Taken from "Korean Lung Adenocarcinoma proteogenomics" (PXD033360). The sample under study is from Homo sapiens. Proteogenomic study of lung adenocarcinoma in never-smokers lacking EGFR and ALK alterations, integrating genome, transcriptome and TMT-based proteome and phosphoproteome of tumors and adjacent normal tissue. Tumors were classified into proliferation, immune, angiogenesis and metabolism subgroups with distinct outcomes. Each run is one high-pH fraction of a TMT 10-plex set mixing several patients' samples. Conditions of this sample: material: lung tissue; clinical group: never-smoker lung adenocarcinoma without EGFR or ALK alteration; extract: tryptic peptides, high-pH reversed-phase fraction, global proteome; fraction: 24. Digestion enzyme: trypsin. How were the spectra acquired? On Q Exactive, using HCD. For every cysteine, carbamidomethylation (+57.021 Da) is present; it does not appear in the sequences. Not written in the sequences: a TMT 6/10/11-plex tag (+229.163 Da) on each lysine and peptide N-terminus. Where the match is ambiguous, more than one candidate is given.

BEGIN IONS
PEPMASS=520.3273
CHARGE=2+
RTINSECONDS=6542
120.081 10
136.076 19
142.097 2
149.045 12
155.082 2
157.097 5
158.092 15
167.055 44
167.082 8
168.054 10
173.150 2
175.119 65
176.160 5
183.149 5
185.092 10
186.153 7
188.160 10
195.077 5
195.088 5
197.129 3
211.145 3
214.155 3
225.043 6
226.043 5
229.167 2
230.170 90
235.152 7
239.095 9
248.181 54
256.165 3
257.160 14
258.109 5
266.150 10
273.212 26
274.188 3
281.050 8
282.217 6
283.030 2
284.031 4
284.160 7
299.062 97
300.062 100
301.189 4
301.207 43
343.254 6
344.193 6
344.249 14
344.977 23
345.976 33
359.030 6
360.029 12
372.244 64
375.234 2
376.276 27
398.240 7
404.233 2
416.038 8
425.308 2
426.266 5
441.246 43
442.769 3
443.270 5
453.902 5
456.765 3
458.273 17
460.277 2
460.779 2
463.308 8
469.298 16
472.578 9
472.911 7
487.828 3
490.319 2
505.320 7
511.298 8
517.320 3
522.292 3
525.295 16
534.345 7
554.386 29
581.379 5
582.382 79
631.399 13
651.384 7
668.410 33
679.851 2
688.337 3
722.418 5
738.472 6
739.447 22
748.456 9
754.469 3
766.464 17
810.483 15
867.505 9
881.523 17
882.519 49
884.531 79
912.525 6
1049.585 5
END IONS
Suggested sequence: AAPLPSVR
Match probability: 0.99
Modified residues: only the fixed ones
Molecular formula: C44[13C]4H83N12[15N]O12
Calculated monoisotopic mass: 1038.6389 Da
Precursor mass error: +1.1 ppm
Intensity explained: 41%
Protein match: Matrix-remodeling-associated protein 5 (MXRA5, Q9NR99)
Protein positions: 2073-2080
Protein's organism: Homo sapiens
Neutral mass: 1038.640 Da
Residues whose order the peaks leave open: P5-S6
Explained peaks: 175.119: y1, 274.188: y2, 458.273: y4, 668.410: y6, 739.447: y7, 301.207: b1, 372.244: b2, 469.298: b3, 582.382: b4, 766.464: b6, 158.092: y1-NH3, 257.160: y2-NH3, 344.193: y3-NH3, 441.246: y4-NH3, 651.384: y6-NH3, 722.418: y7-NH3, 748.456: b6-H2O, 273.212: a1, 344.249: a2, 554.386: a4, 738.472: a6, 266.150: int. PSV-H2O, 284.160: int. PSV, 230.170: whole tag